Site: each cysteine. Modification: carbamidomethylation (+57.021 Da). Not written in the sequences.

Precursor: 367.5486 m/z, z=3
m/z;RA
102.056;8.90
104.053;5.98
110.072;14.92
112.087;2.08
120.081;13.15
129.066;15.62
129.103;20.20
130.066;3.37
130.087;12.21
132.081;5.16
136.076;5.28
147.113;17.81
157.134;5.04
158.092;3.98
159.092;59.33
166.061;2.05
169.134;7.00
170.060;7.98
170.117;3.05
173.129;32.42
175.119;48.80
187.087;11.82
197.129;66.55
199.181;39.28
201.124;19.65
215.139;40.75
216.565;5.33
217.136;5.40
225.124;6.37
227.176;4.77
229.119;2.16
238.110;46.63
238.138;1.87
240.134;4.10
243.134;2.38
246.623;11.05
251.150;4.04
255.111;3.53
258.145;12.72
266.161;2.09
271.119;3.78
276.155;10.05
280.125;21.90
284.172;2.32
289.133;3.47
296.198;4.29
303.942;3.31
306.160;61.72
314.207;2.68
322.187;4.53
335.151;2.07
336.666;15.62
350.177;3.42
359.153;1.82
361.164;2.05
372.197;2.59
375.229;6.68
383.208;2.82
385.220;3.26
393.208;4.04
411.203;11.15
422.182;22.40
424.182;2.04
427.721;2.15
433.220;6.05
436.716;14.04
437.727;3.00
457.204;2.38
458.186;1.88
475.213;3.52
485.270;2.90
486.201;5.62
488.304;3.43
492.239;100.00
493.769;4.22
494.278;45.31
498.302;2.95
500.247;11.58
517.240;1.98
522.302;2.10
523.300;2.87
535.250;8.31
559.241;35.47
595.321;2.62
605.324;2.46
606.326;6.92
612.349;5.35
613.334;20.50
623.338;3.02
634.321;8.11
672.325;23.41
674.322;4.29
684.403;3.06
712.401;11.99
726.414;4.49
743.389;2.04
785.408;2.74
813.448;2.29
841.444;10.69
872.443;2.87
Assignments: y1 (147.113); y2 (276.155); y3 (375.229); y4 (488.304); y8(2+) (494.278); b2 (229.119); b3 (385.220); b4 (498.302); b5 (613.334); b6 (726.414); y1-H2O (129.103); y1-NH3 (130.087); y2-H2O (258.145); y2-NH3(2+) (130.066); y8-H2O(2+) (485.270); b5-H2O (595.321); a2 (201.124); Imm-E (102.056); Imm-R-NH3 (112.087)
Possible peptides:
1. IDRLDLVEK 90%
Mods: none
Formula: C48H85N13O16
Precursor mass error: +0.2 ppm
Matched intensity: 17%
Organism: Mus musculus
Observed mass: 1099.624 Da
Order not shown by the fragments: none
Likely also present: LISIIHSCR [z=3] - y1 (175.119); b2 (227.176); b3 (314.207); y2 (335.151); y3 (422.182); y4 (559.241); y5 (672.325); y6 (785.408); y7 (872.443)

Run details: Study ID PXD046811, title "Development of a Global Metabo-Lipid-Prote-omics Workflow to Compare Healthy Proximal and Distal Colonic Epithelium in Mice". Derived from Mus musculus. Conditions of this sample: genotype: wild type; health: healthy. The sample was digested using trypsin. For these measurements the instrument was Q Exactive HF-X and fragmentation was done by HCD.